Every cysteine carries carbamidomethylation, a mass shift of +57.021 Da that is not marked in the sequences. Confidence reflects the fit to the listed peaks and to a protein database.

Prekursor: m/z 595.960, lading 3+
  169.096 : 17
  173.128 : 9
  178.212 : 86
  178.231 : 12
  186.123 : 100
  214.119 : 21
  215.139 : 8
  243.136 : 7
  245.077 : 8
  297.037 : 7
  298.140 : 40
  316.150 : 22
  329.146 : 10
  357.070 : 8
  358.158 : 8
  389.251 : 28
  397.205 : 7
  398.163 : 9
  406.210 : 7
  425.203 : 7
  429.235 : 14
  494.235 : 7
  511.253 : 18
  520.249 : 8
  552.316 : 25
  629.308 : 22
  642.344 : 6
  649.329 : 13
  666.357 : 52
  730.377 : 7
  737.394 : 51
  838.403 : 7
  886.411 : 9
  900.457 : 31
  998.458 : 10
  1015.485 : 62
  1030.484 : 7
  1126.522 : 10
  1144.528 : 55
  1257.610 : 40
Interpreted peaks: 389.251 [y2 +K[+114.0429]K] | 552.316 [y3 +Y] | 666.357 [y4 +N] | 737.394 [y5 +A] | 900.457 [y6 +Y] | 1015.485 [y7 +D] | 1144.528 [y8 +E] | 1257.610 [y9 +L] | 629.308 [y9++] | 214.119 [b2 +NV] | 329.146 [b3 +D] | 642.344 [b6 +SIL] | 886.411 [b8 +ED] | 649.329 [y4-NH3] | 998.458 [y7-NH3] | 1126.522 [y8-H2O] | 398.163 [b4-H2O] | 511.253 [b5-H2O] | 186.123 [a2] | 215.139 [int. LE-CO] | 243.136 [int. LE] | 245.077 [int. ED] | 298.140 [int. DSI-H2O] | 316.150 [int. DSI] | 406.210 [int. YK[+114.0429]] | 429.235 [int. DSIL] | 520.249 [int. NYK[+114.0429]]
First choice: NVDSILEDYANYK[+114.0429]K - 99%
PTMs: a diglycine remnant of ubiquitin on K13; Elemental formula: C78H120N20O28; Theoretical neutral mass: 1784.8581 Da; Bond coverage: 10 of 13; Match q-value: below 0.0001; Protein's organism: Homo sapiens; Observed mass: 1784.858 Da

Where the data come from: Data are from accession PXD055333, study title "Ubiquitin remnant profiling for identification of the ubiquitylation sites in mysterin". Organism of origin: Homo sapiens. Sample conditions: strain: HEK293T; material: cells; genotype: mysterin wild type overexpression; extract: K-ε-GG ubiquitin remnant peptide enrichment. The digesting enzyme was trypsin. Peptides were fragmented with HCD and the spectra were recorded on Orbitrap Fusion Lumos.